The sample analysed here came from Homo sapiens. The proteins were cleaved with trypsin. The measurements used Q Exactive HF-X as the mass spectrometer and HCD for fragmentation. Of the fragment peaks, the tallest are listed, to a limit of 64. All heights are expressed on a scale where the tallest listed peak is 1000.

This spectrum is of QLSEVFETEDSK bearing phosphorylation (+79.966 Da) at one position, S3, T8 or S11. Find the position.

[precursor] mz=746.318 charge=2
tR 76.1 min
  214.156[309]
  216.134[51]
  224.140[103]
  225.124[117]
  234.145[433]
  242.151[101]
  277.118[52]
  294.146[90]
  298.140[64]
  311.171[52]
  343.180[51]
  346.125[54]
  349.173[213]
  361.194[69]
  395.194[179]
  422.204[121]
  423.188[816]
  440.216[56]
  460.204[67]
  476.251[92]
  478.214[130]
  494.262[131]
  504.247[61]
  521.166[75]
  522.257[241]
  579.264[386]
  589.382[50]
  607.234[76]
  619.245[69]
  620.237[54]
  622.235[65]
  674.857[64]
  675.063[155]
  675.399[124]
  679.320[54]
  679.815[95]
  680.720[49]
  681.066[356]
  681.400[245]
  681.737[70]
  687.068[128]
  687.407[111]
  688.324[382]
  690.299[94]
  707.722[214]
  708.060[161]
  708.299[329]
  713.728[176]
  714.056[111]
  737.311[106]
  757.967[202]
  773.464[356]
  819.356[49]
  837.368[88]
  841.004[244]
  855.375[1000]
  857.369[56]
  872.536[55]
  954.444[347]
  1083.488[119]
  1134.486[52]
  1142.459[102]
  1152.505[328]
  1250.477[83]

The position is S3, as in QLS(+79.97)EVFETEDSK. Judged by y(5) at 579.264, y(7) at 855.375 and y(8) at 954.444, the fit is to S3 and not to T8. Localization to S3 is in line with y(2) at 234.145, y(5) at 579.264 and y(7) at 855.375; localization to S11 is not.

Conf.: near certain
Marked peaks:
a(2)	214.156
y(2)-H2O	216.134
b(2)-H2O	224.140
b(2)-NH3	225.124
y(2)	234.145
b(2)	242.151
internal FE	277.118
b(3)-H3PO4	311.171
internal TED	346.125
y(3)	349.173
b(4)-H3PO4	440.216
y(4)-H2O	460.204
y(4)	478.214
b(4)-NH3	521.166
y(5)	579.264
b(5)-H2O	619.245
b(5)-NH3	620.237
y(6)-H2O	690.299
precursor-H2O++	737.311
y(7)-H2O	837.368
y(7)	855.375
y(8)	954.444
y(9)	1083.488
y(10)-H3PO4	1152.505
y(10)	1250.477